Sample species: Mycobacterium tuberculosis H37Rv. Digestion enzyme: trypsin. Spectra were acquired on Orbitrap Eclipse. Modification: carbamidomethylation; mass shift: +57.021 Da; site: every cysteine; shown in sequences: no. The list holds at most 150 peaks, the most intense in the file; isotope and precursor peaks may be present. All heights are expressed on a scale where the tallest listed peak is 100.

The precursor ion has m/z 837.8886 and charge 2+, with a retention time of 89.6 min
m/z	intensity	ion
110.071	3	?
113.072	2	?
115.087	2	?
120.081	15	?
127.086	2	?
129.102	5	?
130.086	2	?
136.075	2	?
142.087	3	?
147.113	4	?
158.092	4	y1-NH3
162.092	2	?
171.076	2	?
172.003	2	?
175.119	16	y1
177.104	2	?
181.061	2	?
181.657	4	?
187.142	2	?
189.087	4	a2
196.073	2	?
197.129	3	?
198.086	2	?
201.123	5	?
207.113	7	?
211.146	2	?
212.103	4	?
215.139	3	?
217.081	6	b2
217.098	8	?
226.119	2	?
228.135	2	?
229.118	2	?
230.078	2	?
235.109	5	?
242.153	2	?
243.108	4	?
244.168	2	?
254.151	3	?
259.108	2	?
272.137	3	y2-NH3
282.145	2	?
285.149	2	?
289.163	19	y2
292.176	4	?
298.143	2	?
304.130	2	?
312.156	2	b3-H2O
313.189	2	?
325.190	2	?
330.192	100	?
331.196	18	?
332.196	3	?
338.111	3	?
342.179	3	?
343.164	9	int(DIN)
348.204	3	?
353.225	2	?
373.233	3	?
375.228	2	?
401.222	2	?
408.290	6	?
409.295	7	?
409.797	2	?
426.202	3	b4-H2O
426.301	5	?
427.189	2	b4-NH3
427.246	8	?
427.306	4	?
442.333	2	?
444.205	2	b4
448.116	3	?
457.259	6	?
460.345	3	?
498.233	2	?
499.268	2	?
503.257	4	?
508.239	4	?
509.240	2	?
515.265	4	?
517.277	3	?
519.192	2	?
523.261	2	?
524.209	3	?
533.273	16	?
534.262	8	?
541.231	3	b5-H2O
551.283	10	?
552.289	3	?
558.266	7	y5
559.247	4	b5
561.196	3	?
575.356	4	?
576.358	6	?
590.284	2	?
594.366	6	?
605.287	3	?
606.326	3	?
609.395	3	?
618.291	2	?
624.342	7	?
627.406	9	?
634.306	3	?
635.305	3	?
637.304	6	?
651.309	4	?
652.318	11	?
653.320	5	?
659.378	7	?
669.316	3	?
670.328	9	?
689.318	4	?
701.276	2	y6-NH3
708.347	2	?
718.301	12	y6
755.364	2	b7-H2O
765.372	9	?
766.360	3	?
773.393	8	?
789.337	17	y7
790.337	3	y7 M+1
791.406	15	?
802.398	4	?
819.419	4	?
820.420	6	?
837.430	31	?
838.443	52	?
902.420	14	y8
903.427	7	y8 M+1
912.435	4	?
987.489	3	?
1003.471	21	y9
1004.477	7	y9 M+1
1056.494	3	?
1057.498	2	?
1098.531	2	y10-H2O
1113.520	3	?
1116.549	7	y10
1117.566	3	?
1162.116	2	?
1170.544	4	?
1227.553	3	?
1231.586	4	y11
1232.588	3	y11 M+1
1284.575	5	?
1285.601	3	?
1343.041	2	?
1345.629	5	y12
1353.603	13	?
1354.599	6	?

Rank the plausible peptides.
TDINDLTLACGPDNR (confidence 99%)

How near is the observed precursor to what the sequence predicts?
Calculated m/z 837.8912 implies an error of -3.1 ppm.

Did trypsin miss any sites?
None.

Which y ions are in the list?
y1, y2, y5, y6, y7, y8, y9, y10, y11 and y12.

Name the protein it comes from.
Uncharacterized protein Rv1148c (Rv1148c, P9WM55), residues 390 to 404; the same sequence is also encoded elsewhere (other genes: 1).